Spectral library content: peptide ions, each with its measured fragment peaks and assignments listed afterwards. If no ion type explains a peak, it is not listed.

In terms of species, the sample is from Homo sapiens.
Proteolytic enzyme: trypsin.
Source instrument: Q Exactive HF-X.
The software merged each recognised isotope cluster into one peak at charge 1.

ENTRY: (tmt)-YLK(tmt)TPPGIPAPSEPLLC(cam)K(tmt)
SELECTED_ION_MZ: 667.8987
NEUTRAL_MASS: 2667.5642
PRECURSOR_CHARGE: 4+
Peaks
102.055 : 72 <E immonium>
136.076 : 120 <Y immonium>
141.103 : 79 <internal-PA-CO>
157.098 : 54 <internal-PS-CO>
167.082 : 152 <internal-PS-H2O>
169.098 : 116 <internal-PA>
183.150 : 267 <internal-IP-CO>
185.093 : 102 <internal-PS>
211.145 : 183 <internal-IP>
230.171 : 475 <cleaved tag>
296.125 : 222 <internal-PSE-H2O>
314.135 : 154 <internal-PSE>
365.219 : 44 <internal-PPGI>
376.277 : 318 <y1>
393.234 : 54 <b1>
536.307 : 661 <y2>
649.392 : 453 <y3>
762.476 : 110 <y4>
859.530 : 405 <y5>
863.578 : 155 <b3>
936.630 : 62 <a4>
946.616 : 52 <b4-H2O>
964.626 : 355 <b4>
1187.759 : 52 <a7>
1215.754 : 978 <b7>
1300.844 : 551 <a8>
1328.838 : 999 <b8>
1425.891 : 96 <b9>
1468.934 : 45 <a10>
1496.929 : 354 <b10>
1810.058 : 52 <b13>
$$$$
Estimated confidence: confident, 99%